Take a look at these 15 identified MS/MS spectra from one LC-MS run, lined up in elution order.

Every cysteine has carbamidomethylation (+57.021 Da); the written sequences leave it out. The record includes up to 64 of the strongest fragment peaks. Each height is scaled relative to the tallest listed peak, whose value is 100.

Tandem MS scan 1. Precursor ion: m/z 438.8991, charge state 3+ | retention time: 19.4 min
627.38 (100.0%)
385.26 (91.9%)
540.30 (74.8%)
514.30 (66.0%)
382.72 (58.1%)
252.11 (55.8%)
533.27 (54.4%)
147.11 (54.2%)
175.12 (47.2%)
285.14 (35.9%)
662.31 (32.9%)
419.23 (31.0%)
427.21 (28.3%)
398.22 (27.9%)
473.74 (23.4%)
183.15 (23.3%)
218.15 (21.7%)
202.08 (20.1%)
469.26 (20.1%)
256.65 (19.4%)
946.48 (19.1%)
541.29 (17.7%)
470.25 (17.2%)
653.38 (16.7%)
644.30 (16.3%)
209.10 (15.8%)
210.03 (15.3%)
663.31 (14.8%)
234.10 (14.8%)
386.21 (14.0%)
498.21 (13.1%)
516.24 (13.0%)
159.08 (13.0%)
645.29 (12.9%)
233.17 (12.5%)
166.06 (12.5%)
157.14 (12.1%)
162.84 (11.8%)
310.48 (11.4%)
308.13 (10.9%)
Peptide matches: {"IFHAALENSNAK": 0.99}
Marked peaks: 147.11 [y1], 218.15 [y2], 233.17 [a2], 398.22 [b3], 419.23 [y4], 427.21 [int FHAA], 469.26 [b4], 516.24 [y5-NH3], 533.27 [y5], 540.30 [b5], 644.30 [y6-H2O], 645.29 [y6-NH3], 653.38 [b6], 662.31 [y6]

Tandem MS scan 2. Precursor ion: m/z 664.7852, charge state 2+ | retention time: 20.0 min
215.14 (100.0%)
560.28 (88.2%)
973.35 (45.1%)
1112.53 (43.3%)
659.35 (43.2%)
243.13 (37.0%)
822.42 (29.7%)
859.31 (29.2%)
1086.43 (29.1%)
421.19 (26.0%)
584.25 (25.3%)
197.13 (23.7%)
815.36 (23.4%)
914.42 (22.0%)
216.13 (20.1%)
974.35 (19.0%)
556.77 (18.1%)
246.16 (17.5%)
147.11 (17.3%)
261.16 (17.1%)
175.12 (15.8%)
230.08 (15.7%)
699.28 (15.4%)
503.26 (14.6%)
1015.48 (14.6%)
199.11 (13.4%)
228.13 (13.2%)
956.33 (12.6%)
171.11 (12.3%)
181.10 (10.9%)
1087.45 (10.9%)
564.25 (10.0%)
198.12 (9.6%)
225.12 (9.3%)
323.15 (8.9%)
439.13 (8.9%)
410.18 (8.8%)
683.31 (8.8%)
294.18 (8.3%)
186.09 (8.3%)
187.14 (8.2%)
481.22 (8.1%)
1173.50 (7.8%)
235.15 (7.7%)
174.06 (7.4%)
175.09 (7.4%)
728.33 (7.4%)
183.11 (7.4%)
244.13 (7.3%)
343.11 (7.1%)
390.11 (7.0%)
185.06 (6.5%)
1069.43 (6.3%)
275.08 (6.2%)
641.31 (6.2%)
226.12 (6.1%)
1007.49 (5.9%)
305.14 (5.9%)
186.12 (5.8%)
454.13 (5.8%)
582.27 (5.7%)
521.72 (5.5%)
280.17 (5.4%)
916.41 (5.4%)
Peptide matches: {"EILNCDYCNK": 0.99}
Marked peaks: 147.11 [y1], 215.14 [a2], 225.12 [b2-H2O], 243.13 [b2], 244.13 [y2-NH3], 261.16 [y2], 390.11 [int NCD], 421.19 [y3], 439.13 [int CDY], 584.25 [y4], 699.28 [y5], 859.31 [y6], 956.33 [y7-NH3], 973.35 [y7], 1086.43 [y8]

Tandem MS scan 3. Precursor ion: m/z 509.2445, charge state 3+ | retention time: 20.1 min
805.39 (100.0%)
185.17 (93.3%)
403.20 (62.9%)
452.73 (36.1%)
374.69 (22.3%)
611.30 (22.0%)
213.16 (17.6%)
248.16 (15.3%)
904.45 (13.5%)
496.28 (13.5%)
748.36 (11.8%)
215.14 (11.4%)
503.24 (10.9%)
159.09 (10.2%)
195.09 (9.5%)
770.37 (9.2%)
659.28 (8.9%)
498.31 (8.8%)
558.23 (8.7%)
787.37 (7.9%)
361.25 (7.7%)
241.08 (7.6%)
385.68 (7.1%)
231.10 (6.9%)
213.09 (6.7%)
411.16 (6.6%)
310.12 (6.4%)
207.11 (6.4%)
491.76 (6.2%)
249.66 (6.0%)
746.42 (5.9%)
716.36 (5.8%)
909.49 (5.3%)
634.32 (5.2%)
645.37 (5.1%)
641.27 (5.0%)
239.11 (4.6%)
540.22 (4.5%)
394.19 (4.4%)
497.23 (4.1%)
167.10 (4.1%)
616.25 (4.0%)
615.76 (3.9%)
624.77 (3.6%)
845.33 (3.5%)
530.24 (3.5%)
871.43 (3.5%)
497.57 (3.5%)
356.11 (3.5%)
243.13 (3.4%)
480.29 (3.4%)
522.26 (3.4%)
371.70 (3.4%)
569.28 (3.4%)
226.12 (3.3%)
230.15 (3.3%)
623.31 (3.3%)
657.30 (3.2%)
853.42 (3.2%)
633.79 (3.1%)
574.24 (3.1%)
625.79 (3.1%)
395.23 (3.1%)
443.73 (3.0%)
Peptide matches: {"EEDDKYTFHTLK": 0.90}
Marked peaks: 231.10 [a2], 241.08 [b2-H2O], 249.66 [y4 2+], 356.11 [b3-H2O], 361.25 [y3], 480.29 [y4-H2O], 498.31 [y4], 503.24 [precursor-H2O 3+], 574.24 [b9-H2O 2+], 624.77 [b10-H2O 2+], 634.32 [y10 2+], 645.37 [y5], 746.42 [y6], 909.49 [y7]

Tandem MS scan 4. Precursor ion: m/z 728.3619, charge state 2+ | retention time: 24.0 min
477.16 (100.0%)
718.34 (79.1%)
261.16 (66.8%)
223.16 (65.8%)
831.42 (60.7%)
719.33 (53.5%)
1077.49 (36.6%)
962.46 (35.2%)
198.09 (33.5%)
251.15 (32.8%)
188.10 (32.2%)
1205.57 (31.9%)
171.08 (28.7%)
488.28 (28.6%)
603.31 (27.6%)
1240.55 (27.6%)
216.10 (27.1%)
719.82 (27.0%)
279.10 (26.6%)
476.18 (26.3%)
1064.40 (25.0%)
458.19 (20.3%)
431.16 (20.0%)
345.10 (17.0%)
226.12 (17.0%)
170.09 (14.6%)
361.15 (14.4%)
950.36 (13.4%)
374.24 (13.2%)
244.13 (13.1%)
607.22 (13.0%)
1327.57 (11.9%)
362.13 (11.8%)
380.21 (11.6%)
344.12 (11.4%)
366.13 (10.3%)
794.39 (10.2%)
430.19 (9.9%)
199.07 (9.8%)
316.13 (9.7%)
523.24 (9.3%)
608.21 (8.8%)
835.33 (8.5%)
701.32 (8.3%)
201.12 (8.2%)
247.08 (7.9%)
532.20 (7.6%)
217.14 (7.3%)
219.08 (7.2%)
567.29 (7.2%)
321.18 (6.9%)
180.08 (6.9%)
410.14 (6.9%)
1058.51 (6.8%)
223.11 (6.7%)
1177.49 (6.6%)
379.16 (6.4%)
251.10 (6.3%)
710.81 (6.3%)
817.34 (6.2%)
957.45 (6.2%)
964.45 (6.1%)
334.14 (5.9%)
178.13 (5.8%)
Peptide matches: {"HIFTYGTLSDSSK": 0.90}
Marked peaks: 223.16 [a2], 251.15 [b2], 321.18 [y3], 380.21 [b3-H2O], 523.24 [y5], 794.39 [y8], 957.45 [y9], 1058.51 [y10], 1205.57 [y11]
Probable second peptide in the scan: QSYDMIDDNINK, charge 2, m/z 728.33; its peaks: 216.10 [b2], 261.16 [y2], 374.24 [y3], 379.16 [b3], 488.28 [y4], 603.31 [y5], 718.34 [y6], 831.42 [y7], 962.46 [y8], 1077.49 [y9], 1240.55 [y10]

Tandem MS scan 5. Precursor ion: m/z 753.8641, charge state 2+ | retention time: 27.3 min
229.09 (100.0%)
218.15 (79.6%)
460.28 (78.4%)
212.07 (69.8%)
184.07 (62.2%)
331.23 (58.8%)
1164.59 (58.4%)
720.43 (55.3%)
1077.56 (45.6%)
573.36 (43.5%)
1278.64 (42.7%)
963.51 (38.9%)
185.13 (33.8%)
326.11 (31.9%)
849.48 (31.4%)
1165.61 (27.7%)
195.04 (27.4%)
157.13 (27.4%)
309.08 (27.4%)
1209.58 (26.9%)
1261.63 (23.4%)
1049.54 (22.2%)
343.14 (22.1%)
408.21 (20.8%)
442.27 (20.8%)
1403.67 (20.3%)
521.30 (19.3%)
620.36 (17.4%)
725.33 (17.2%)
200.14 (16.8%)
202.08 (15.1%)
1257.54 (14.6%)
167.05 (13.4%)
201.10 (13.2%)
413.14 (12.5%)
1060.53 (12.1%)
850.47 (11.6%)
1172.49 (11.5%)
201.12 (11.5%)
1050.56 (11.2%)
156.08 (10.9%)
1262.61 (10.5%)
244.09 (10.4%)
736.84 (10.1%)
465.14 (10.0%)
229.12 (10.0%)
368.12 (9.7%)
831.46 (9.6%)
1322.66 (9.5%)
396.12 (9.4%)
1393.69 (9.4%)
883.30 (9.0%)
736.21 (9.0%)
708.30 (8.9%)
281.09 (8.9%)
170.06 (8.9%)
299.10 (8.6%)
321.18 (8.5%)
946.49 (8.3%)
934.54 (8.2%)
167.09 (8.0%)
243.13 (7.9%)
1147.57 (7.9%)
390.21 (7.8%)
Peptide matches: {"NNNSNNEFIELAK": 0.99}
Marked peaks: 157.13 [int LA-CO], 184.07 [int NS-H2O], 185.13 [int LA], 200.14 [y2-H2O], 201.10 [a2], 201.12 [y2-NH3], 202.08 [int NS], 212.07 [b2-NH3], 218.15 [y2], 229.09 [b2], 243.13 [int IE], 244.09 [int NE], 326.11 [b3-NH3], 331.23 [y3], 343.14 [b3], 413.14 [b4-NH3], 442.27 [y4-H2O], 460.28 [y4], 573.36 [y5], 720.43 [y6], 831.46 [y7-H2O], 849.48 [y7], 946.49 [y8-NH3], 963.51 [y8], 1060.53 [y9-NH3], 1077.56 [y9], 1147.57 [y10-NH3], 1164.59 [y10], 1278.64 [y11]

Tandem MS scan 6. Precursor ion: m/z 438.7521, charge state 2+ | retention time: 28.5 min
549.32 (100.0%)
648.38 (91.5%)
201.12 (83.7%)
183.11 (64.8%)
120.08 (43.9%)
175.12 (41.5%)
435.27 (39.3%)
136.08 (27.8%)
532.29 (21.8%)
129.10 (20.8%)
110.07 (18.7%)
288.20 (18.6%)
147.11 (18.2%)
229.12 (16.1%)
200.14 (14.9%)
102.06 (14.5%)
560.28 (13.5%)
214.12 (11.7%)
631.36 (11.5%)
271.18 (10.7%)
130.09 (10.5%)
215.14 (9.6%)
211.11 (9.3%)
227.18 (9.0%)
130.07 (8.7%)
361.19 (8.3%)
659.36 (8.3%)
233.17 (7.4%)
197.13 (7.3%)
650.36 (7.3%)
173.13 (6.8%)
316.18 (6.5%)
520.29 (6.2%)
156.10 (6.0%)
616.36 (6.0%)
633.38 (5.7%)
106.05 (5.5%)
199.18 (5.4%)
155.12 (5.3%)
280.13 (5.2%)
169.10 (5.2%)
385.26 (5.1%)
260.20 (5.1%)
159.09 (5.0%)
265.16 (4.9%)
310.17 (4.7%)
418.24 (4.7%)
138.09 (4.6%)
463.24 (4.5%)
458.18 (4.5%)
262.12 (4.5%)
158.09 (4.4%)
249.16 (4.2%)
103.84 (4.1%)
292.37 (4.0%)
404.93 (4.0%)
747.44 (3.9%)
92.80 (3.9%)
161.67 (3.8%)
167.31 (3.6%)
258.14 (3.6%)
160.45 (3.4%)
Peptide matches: {"EVVNFLR": 0.99}
Marked peaks: 102.06 [a1], 120.08 [F immonium], 158.09 [y1-NH3], 175.12 [y1], 201.12 [a2], 211.11 [b2-H2O], 214.12 [int VN], 229.12 [b2], 262.12 [int NF], 271.18 [y2-NH3], 288.20 [y2], 310.17 [b3-H2O], 316.18 [y5-NH3 2+], 418.24 [y3-NH3], 435.27 [y3], 532.29 [y4-NH3], 549.32 [y4], 631.36 [y5-NH3], 648.38 [y5]

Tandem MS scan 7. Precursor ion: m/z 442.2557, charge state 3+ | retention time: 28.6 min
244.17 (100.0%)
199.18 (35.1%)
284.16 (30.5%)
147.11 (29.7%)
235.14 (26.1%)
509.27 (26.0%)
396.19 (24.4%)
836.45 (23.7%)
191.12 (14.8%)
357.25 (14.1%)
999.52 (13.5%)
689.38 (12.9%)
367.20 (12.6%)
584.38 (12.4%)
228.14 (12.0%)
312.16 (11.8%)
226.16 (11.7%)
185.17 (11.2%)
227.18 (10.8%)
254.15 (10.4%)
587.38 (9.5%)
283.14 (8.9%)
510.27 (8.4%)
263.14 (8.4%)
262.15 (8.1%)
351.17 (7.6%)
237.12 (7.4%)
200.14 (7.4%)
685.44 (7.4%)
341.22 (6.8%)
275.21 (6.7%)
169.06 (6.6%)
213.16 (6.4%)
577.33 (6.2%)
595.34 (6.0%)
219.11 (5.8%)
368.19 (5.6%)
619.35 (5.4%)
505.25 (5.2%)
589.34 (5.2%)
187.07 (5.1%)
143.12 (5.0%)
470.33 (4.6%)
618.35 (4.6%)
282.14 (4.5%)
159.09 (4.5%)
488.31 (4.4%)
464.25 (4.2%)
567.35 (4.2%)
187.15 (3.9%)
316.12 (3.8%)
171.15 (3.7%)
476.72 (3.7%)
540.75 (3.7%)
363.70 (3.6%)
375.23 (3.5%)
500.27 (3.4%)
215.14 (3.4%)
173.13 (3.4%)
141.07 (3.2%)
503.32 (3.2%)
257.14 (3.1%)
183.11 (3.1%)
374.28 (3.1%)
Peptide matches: {"IIVYFADEVKK": 0.99}
Marked peaks: 147.11 [y1], 199.18 [a2], 227.18 [b2], 275.21 [y2], 316.12 [int ADE], 357.25 [y3-NH3], 374.28 [y3], 500.27 [y8 2+], 503.32 [y4], 618.35 [y5], 689.38 [y6], 836.45 [y7], 999.52 [y8]

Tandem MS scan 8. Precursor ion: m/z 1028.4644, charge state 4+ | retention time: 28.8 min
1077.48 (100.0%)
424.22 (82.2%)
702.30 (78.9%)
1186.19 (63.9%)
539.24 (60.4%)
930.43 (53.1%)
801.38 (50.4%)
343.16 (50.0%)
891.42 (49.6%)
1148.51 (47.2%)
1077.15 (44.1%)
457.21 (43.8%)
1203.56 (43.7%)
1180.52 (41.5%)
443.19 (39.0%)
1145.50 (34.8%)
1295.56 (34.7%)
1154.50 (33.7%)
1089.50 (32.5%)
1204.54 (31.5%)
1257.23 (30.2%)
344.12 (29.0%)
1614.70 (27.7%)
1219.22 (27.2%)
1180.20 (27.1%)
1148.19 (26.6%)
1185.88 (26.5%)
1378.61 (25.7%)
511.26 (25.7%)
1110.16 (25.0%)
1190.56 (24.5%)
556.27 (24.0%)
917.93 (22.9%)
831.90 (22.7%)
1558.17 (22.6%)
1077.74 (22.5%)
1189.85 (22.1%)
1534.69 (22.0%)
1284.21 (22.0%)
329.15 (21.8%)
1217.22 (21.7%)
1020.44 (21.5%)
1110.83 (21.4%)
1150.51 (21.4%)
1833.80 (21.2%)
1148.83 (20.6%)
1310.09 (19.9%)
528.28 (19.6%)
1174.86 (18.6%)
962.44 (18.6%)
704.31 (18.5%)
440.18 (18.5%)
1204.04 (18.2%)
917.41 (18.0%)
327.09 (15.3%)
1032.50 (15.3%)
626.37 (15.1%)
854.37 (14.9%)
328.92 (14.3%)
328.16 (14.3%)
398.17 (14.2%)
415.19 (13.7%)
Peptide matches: {"INDNVNNVNDDHQNVVENTEGDKDNNLFEVYDYNK": 0.90}
Marked peaks: 328.16 [int NVN], 329.15 [int DNV], 343.16 [b3], 344.12 [int NDN], 424.22 [y3], 440.18 [b4-NH3], 457.21 [b4], 528.28 [a5], 539.24 [y4], 556.27 [b5], 702.30 [y5], 801.38 [y6], 917.41 [y15 2+], 930.43 [y7], 1077.48 [y8], 1089.50 [y18 2+], 1145.50 [y19-NH3 2+], 1185.88 [y30 3+], 1190.56 [y9], 1203.56 [y20 2+], 1284.21 [b33 3+], 1310.09 [y22 2+], 1614.70 [y27 2+], 1833.80 [y15]

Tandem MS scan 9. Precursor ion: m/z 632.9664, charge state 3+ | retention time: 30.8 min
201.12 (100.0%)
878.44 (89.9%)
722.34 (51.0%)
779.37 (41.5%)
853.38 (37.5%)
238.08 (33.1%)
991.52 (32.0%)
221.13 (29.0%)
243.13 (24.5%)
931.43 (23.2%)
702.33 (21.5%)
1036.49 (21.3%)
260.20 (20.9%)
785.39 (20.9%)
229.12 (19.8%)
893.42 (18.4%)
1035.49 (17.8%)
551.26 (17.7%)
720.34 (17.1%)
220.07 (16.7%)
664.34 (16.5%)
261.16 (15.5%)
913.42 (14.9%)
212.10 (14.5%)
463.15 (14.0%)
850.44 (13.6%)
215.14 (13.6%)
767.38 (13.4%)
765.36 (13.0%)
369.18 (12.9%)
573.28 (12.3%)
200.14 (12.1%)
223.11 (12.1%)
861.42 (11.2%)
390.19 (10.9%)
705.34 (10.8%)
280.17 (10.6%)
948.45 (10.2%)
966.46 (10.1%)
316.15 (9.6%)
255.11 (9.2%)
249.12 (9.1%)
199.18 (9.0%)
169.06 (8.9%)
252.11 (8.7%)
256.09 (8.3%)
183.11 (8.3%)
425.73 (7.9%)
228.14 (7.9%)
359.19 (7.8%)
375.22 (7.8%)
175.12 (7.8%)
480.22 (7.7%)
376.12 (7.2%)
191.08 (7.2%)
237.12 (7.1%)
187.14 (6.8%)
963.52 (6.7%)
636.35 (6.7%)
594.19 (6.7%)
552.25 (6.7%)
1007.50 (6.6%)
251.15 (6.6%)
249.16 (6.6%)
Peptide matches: {"EPHLNEPNIMSMEDIK": 0.90}
Marked peaks: 260.20 [y2], 375.22 [y3], 376.12 [int MED], 463.15 [int SMED], 573.28 [b5-H2O], 702.33 [b6-H2O], 720.34 [b6], 722.34 [y6], 767.38 [y13 2+], 853.38 [y7], 913.42 [b8-H2O], 931.43 [b8], 948.45 [y8-H2O], 966.46 [y8]

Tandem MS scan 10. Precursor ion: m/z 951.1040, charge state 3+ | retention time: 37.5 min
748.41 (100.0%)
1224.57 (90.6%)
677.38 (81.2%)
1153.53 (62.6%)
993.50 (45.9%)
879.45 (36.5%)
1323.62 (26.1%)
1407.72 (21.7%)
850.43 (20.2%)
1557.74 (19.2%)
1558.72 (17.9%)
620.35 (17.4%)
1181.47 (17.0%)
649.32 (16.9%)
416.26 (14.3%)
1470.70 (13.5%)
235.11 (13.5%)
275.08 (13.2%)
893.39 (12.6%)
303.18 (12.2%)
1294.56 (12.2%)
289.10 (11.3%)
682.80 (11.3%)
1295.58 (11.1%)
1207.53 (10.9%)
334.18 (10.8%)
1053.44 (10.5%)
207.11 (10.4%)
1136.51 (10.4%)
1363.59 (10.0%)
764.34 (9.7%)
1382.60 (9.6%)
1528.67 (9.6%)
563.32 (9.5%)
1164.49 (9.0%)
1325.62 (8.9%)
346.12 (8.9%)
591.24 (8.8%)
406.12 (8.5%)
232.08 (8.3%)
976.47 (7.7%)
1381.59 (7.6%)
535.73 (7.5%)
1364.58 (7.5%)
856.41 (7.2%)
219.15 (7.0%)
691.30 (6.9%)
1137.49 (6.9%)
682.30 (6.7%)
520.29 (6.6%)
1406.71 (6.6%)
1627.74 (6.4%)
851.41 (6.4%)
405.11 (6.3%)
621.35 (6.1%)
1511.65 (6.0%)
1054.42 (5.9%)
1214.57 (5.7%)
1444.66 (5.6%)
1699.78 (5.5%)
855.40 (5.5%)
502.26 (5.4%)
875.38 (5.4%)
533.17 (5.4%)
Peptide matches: {"YDKLEDECQISFVACNMAGGFLQR": 0.99}
Marked peaks: 207.11 [int SF-CO], 232.08 [int AC], 235.11 [int SF], 275.08 [int CN], 289.10 [int CQ], 303.18 [y2], 334.18 [int SFV], 346.12 [int ACN], 405.11 [int DEC], 406.12 [int CNM], 416.26 [y3], 502.26 [b4-H2O], 520.29 [b4], 533.17 [int DECQ], 563.32 [y4], 591.24 [b9 2+], 620.35 [y5], 649.32 [b5], 677.38 [y6], 682.30 [b11-H2O 2+], 682.80 [b11-NH3 2+], 691.30 [b11 2+], 748.41 [y7], 764.34 [b6], 875.38 [b7-H2O], 879.45 [y8], 893.39 [b7], 976.47 [y9-NH3], 993.50 [y9], 1053.44 [b8], 1136.51 [y10-NH3], 1153.53 [y10], 1181.47 [b9], 1207.53 [y11-NH3], 1224.57 [y11], 1294.56 [b10], 1323.62 [y12], 1363.59 [b11-H2O], 1364.58 [b11-NH3], 1381.59 [b11], 1382.60 [b11 isotope], 1470.70 [y13], 1511.65 [b12-NH3], 1528.67 [b12], 1557.74 [y14], 1627.74 [b13]

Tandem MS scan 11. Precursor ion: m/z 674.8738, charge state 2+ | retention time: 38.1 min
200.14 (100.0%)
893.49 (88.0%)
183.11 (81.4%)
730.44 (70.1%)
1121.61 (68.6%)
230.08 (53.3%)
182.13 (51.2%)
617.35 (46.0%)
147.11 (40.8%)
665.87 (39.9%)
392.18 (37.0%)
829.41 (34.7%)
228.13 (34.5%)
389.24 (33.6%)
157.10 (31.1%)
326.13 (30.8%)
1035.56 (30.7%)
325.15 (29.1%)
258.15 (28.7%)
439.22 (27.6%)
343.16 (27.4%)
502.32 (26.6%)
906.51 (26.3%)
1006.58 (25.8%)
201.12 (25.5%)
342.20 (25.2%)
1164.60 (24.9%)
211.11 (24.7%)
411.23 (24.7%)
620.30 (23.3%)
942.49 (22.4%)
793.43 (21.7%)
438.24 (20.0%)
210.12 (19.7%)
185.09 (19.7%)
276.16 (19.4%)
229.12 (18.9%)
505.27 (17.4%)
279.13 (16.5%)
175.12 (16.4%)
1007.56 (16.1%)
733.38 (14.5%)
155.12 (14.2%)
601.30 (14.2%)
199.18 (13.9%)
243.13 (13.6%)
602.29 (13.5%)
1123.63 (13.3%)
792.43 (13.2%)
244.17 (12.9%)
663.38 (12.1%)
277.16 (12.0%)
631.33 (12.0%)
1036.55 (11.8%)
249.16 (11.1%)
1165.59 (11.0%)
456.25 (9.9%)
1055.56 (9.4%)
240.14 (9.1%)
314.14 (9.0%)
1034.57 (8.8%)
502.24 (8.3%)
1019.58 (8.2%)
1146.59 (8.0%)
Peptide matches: {"QVDLYIDLLEK": 0.99}
Marked peaks: 147.11 [y1], 200.14 [a2], 201.12 [int DL-CO], 210.12 [b2-H2O], 211.11 [b2-NH3], 228.13 [b2], 229.12 [int DL], 243.13 [int LE], 249.16 [int LY-CO], 258.15 [y2-H2O], 276.16 [y2], 277.16 [int LY], 325.15 [b3-H2O], 326.13 [b3-NH3], 342.20 [int IDL], 343.16 [b3], 389.24 [y3], 392.18 [int DLY], 438.24 [b4-H2O], 439.22 [b4-NH3], 456.25 [b4], 502.32 [y4], 505.27 [int DLYI], 601.30 [b5-H2O], 617.35 [y5], 665.87 [precursor-H2O 2+], 730.44 [y6], 829.41 [b7-H2O], 893.49 [y7], 942.49 [b8-H2O], 1006.58 [y8], 1121.61 [y9]

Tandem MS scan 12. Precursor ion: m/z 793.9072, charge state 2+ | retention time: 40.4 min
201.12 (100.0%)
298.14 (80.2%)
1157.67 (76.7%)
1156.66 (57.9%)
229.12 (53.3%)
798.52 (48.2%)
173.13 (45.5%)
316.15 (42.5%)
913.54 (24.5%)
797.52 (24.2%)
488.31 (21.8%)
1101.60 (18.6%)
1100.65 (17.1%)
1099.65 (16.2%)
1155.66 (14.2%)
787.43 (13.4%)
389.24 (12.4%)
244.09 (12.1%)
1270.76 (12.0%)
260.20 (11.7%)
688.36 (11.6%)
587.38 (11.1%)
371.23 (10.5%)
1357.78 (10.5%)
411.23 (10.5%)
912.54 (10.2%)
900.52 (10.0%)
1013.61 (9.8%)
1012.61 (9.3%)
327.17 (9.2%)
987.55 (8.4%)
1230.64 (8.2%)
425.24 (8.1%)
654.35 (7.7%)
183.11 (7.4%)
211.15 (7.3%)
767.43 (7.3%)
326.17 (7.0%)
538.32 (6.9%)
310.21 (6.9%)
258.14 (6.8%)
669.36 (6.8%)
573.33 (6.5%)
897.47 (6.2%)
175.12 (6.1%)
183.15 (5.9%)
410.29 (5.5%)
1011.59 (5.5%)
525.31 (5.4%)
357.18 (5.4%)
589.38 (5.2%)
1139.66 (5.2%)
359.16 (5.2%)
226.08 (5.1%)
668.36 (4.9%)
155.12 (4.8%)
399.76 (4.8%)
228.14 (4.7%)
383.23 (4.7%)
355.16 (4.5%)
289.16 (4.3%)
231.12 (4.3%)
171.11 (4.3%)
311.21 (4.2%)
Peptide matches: {"ENLENSLVDLLGDR": 0.90}
Marked peaks: 175.12 [y1], 226.08 [b2-H2O], 244.09 [b2], 357.18 [b3], 573.33 [y5], 688.36 [y6], 787.43 [y7], 900.52 [y8], 987.55 [y9], 1101.60 [y10], 1230.64 [y11]

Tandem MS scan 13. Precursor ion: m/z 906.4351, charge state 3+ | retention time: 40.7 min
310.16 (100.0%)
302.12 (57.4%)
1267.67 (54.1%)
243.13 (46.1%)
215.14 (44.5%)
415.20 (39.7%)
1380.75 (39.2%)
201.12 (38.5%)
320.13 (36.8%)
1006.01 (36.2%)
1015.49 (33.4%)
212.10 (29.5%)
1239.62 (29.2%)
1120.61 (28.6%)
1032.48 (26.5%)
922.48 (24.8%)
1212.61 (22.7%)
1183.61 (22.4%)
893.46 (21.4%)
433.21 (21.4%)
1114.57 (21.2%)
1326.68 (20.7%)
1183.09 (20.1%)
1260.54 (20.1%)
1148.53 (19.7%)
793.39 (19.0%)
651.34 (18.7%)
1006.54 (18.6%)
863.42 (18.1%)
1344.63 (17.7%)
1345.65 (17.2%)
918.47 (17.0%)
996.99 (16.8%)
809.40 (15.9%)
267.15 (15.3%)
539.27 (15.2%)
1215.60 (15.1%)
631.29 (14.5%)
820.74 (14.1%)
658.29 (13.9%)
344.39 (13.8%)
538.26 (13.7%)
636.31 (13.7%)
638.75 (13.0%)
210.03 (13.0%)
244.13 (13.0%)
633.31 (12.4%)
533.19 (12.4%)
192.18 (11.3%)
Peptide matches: {"DLYEHINFNNIESISNYLNNYK": 0.90}
Marked peaks: 201.12 [a2], 538.26 [y4], 651.34 [y5], 658.29 [b5], 1015.49 [y8], 1032.48 [b8], 1215.60 [y10], 1260.54 [b10], 1344.63 [y11]

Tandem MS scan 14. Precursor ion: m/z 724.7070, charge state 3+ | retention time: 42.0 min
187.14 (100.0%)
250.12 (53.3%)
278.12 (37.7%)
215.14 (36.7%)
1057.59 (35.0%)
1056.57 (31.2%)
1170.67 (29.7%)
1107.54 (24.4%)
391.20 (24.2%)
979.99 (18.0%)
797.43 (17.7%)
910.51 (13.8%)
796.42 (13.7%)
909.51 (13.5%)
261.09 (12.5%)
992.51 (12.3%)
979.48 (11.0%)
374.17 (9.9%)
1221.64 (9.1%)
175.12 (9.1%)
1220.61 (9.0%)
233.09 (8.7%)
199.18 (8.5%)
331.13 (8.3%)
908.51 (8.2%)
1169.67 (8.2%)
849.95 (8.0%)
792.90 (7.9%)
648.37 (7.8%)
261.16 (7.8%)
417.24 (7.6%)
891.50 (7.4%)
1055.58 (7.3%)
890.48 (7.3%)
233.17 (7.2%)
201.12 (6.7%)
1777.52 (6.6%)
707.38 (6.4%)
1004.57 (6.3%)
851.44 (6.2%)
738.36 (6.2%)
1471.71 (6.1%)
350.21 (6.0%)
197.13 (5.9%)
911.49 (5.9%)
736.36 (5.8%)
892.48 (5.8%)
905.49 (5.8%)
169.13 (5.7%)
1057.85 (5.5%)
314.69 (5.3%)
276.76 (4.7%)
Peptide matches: {"TLMELLNHLDGFEELGNVK": 0.90}
Marked peaks: 187.14 [a2], 197.13 [b2-H2O], 215.14 [b2], 374.17 [int LME], 417.24 [y4], 736.36 [y13 2+], 792.90 [y14 2+], 797.43 [b7-H2O], 979.48 [y17 2+], 992.51 [y9], 1107.54 [y10], 1220.61 [y11], 1471.71 [y13]

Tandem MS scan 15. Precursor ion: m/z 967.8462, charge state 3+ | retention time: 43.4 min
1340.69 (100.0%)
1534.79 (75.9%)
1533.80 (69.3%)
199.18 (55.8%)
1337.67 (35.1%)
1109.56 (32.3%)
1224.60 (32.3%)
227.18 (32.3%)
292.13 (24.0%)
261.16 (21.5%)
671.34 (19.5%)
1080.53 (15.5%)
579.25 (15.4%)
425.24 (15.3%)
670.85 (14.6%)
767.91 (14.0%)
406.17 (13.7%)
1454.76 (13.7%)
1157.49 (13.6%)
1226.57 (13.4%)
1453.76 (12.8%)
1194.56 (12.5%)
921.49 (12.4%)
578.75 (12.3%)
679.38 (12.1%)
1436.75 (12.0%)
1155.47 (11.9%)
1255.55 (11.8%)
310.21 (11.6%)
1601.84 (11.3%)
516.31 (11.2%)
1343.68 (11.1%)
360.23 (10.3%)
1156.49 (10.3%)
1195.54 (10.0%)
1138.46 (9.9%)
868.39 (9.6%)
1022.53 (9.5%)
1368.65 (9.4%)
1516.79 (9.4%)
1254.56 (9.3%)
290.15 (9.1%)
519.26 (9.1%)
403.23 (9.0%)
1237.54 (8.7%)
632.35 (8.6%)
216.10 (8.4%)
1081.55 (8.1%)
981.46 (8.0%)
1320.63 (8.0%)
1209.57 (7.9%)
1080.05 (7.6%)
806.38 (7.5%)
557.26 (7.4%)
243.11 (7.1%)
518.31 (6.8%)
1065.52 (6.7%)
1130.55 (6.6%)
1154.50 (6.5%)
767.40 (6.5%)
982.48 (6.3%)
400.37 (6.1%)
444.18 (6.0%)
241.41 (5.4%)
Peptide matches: {"LIYQNIAQEDLFIPLEHDEFLVNK": 0.90}
Marked peaks: 199.18 [a2], 227.18 [b2], 261.16 [y2], 360.23 [y3], 406.17 [int YQN], 519.26 [int IYQN], 557.26 [y9-NH3 2+], 632.35 [b5], 670.85 [y11 2+], 1130.55 [y9], 1340.69 [y11], 1436.75 [y12-NH3], 1453.76 [y12], 1454.76 [y12 isotope]

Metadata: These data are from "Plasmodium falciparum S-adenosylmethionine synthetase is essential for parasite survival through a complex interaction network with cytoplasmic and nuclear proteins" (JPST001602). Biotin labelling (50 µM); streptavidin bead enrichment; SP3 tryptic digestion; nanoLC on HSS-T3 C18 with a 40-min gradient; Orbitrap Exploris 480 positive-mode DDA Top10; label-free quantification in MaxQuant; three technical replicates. Experimental condition: organism: Plasmodium falciparum; strain: NF54; extract: streptavidin pull-down of biotinylated proteins; method: nanoLC-MS/MS Orbitrap Exploris 480 DDA positive mode. Proteins were cut into peptides with trypsin. Precursors were fragmented using HCD.